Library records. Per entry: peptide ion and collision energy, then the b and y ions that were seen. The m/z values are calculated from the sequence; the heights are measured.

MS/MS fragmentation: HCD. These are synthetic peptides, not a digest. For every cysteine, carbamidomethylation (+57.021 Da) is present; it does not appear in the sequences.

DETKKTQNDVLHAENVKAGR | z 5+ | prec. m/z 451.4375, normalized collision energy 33
mz:152.092 int:2 [y3++]
mz:175.119 int:17 [y1]
mz:216.140 int:5 [y4++]
mz:232.140 int:16 [y2]
mz:245.077 int:24 [b2]
mz:265.674 int:2 [y5++]
mz:303.178 int:100 [y3]
mz:322.696 int:10 [y6++]
mz:327.846 int:32 [y9+++]
mz:346.124 int:2 [b3]
mz:365.540 int:7 [y10+++]
mz:387.217 int:6 [y7++]
mz:398.563 int:5 [y11+++]
mz:422.735 int:46 [y8++]
mz:431.272 int:37 [y4]
mz:436.905 int:4 [y12+++]
mz:470.572 int:7 [b12+++]
mz:473.235 int:4 [b8++]
mz:474.920 int:3 [y13+++]
mz:491.265 int:77 [y9++]
mz:517.606 int:2 [y14+++]
mz:530.341 int:7 [y5]
mz:530.749 int:17 [b9++]
mz:537.265 int:10 [b14+++]
mz:547.807 int:24 [y10++]
mz:575.280 int:11 [b15+++]
mz:580.283 int:4 [b10++]
mz:593.987 int:14 [y16+++]
mz:597.341 int:5 [y11++]
mz:602.314 int:2 [b5]
mz:636.685 int:2 [y17+++]
mz:636.825 int:4 [b11++]
mz:644.384 int:12 [y6]
mz:654.855 int:4 [y12++]
mz:670.368 int:2 [y18+++]
mz:703.362 int:2 [b6]
mz:705.355 int:2 [b12++]
mz:711.876 int:8 [y13++]
mz:740.873 int:3 [b13++]
mz:773.426 int:11 [y7]
mz:805.394 int:2 [b14++]
mz:826.429 int:3 [y15++]
mz:831.421 int:2 [b7]
mz:844.464 int:17 [y8]
mz:862.416 int:4 [b15++]
mz:981.522 int:3 [y9]

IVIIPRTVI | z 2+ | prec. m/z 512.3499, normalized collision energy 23
mz:132.102 int:1 [y1]
mz:213.160 int:64 [b2]
mz:293.190 int:2 [y5++]
mz:326.244 int:32 [b3]
mz:406.274 int:4 [y7++]
mz:439.328 int:7 [b4]
mz:446.803 int:2 [b8++]
mz:455.808 int:2 [y8++]
mz:585.372 int:66 [y5]
mz:698.456 int:27 [y6]
mz:811.540 int:100 [y7]
mz:892.598 int:2 [b8]
mz:910.608 int:6 [y8]

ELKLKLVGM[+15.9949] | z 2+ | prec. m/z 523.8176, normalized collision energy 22
mz:166.053 int:44 [y1]
mz:223.075 int:78 [y2]
mz:243.134 int:11 [b2]
mz:322.143 int:22 [y3]
mz:402.754 int:78 [y7++]
mz:435.227 int:11 [y4]
mz:459.296 int:100 [y8++]
mz:484.313 int:11 [b4]
mz:563.322 int:33 [y5]
mz:676.406 int:67 [y6]
mz:804.501 int:56 [y7]
mz:824.560 int:44 [b7]
mz:881.582 int:11 [b8]

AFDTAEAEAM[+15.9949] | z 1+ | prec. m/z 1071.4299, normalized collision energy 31
mz:166.053 int:48 [y1]
mz:219.113 int:20 [b2]
mz:237.090 int:100 [y2]
mz:334.140 int:37 [b3]
mz:366.133 int:10 [y3]
mz:435.187 int:33 [b4]
mz:437.170 int:23 [y4]
mz:506.225 int:33 [b5]
mz:566.213 int:9 [y5]
mz:635.267 int:48 [b6]
mz:706.304 int:36 [b7]
mz:835.347 int:19 [b8]

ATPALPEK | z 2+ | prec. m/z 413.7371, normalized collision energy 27
mz:147.113 int:4 [y1]
mz:173.092 int:14 [b2]
mz:327.695 int:100 [y6++]
mz:373.208 int:23 [y3]
mz:378.219 int:2 [y7++]
mz:486.292 int:9 [y4]
mz:557.329 int:10 [y5]
mz:654.382 int:42 [y6]

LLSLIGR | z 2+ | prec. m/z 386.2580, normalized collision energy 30
mz:175.119 int:3 [y1]
mz:227.175 int:11 [b2]
mz:232.140 int:3 [y2]
mz:314.207 int:3 [b3]
mz:345.224 int:10 [y3]
mz:458.309 int:8 [y4]
mz:545.341 int:100 [y5]
mz:658.425 int:15 [y6]